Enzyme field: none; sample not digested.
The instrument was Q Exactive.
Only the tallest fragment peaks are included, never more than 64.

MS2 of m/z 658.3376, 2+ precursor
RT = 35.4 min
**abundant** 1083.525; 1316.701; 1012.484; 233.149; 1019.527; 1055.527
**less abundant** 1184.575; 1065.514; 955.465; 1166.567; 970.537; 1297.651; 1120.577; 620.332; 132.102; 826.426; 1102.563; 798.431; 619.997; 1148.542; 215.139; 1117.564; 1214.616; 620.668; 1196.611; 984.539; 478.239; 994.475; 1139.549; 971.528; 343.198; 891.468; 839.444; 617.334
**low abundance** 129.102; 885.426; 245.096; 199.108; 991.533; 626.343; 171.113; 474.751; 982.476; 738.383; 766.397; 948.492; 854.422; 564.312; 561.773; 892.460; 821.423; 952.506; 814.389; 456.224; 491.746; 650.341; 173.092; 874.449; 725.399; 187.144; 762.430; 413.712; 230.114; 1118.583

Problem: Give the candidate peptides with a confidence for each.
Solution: TPM[Oxidation]PRNIEGATL (99%)

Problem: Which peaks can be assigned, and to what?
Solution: 132.102 = y1; 233.149 = y2; 970.537 = y9; 1117.564 = y10; 1214.616 = y11; 199.108 = b2; 826.426 = b7; 413.712 = b7 2+; 955.465 = b8; 478.239 = b8 2+; 1012.484 = b9; 1083.525 = b10; 1184.575 = b11; 215.139 = y2-H2O; 343.198 = y4-H2O; 1196.611 = y11-H2O; 762.430 = b7-CH4SO; 891.468 = b8-CH4SO; 948.492 = b9-CH4SO; 994.475 = b9-H2O; 1019.527 = b10-CH4SO; 1065.514 = b10-H2O; 1120.577 = b11-CH4SO; 1166.567 = b11-H2O; 171.113 = a2; 798.431 = a7; 1055.527 = a10; 173.092 = internal-AT; 230.114 = internal-GAT; 245.096 = internal-PM[Oxidation]

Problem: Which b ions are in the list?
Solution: b2, b7, b8, b9, b10 and b11.

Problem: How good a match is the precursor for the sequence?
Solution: The calculated m/z is 658.3374, so the error is +0.3 ppm.

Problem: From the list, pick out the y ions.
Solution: y1, y2, y9, y10 and y11.

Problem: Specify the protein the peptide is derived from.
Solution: Metal regulatory transcription factor 1 (MTF1, Q14872), residues 112 to 123.